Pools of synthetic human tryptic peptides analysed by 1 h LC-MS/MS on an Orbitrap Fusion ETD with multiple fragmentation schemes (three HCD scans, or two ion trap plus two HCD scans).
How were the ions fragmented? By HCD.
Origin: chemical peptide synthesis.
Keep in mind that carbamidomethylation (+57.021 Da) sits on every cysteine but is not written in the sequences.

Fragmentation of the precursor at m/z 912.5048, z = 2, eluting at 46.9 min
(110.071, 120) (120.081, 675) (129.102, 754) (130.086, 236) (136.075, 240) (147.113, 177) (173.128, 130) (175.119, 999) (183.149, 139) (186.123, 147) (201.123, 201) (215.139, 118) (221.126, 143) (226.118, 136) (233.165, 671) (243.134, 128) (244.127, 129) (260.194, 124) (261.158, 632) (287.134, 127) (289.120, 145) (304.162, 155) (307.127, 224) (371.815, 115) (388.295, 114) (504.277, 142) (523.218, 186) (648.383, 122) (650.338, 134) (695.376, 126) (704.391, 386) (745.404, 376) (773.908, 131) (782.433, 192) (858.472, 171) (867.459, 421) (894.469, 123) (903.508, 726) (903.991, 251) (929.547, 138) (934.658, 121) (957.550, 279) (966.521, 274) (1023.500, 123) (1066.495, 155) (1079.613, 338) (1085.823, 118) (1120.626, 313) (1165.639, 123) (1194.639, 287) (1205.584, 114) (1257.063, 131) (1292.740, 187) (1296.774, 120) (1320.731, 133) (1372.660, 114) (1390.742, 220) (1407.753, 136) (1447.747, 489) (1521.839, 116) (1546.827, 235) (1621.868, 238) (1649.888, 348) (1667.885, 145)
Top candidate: LFVGGRDLVYSLSLER (99%)
PTMs: none; Elemental formula: C83H134N22O24; Monoisotopic mass: 1822.9941 Da; Precursor mass error: +0.5 ppm; Explained intensity: 67%; Order taken from the database: L1-F2, V3-R6, S11-L12
Marked peaks: [(120.081, "immonium F"), (136.075, "immonium Y"), (173.128, "internal SL-CO"), (175.119, "y1"), (201.123, "internal SL"), (215.139, "internal LE-CO"), (233.165, "a2"), (243.134, "internal LE"), (261.158, "b2"), (287.134, "y2-NH3"), (304.162, "y2"), (504.277, "y4"), (695.376, "b13-H2O++"), (704.391, "y6"), (745.404, "b7"), (773.908, "y14-NH3++"), (782.433, "y14++"), (858.472, "b8"), (867.459, "y7"), (903.508, "p-H2O++"), (903.991, "p-NH3++"), (957.550, "b9"), (966.521, "y8"), (1079.613, "y9"), (1120.626, "b10"), (1194.639, "y10"), (1292.740, "a12"), (1320.731, "b12"), (1390.742, "b13-NH3"), (1407.753, "b13"), (1447.747, "y13-NH3"), (1546.827, "y14-NH3"), (1649.888, "b15")]